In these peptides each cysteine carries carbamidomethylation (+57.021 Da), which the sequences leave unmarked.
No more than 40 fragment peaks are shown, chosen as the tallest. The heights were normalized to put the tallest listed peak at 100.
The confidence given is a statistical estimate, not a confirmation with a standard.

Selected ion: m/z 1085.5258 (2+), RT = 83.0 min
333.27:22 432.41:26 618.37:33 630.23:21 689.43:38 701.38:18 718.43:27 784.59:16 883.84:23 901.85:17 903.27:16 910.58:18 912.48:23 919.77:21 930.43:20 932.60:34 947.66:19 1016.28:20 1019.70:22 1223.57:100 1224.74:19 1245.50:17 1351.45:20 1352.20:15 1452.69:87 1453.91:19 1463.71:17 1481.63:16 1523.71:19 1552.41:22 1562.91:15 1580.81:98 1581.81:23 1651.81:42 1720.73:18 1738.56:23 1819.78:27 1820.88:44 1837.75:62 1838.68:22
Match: ADFANAGATQFGSGWAWVSVK 99%
Matched intensity: 82%; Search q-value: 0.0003; Precursor neutral mass: 2169.037 Da; Order not shown by the fragments: A1-A4, F11-G12, G14-W15, S19-K21
Peak annotations: 333.27 -> y3; 432.41 -> y4; 618.37 -> y5; 689.43 -> y6; 932.60 -> y8; 1019.70 -> y9; 1223.57 -> y11; 1351.45 -> y12; 1452.69 -> y13; 1523.71 -> y14; 1580.81 -> y15; 1651.81 -> y16; 883.84 -> y17²⁺; 718.43 -> b8; 947.66 -> b10; 1481.63 -> b15; 1738.56 -> b17; 1837.75 -> b18; 1562.91 -> y15-H2O; 630.23 -> b7-NH3; 701.38 -> b8-NH3; 930.43 -> b10-NH3; 1463.71 -> b15-H2O; 1720.73 -> b17-H2O; 1819.78 -> b18-H2O; 1820.88 -> b18-NH3; 1224.74 -> y11 iso1; 1581.81 -> y15 iso1; 1838.68 -> b18 iso1

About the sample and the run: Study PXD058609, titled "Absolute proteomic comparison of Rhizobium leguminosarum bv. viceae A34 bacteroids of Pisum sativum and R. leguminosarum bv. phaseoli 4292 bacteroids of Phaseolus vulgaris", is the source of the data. Bacteroid proteomes of near isogenic Rhizobium leguminosarum strains were compared between pea nodules (bv. viciae A34) and common bean nodules (bv. phaseoli 4292). Absolute protein abundance was measured with a Hi3 spike-in standard, using three biological replicates each run three times. Conditions of this sample: material: root nodule bacteroids. The sample was digested using trypsin. Fragment spectra were generated by CID and measured on LTQ Orbitrap. MS2 resolution: low (0.5 m/z tolerance).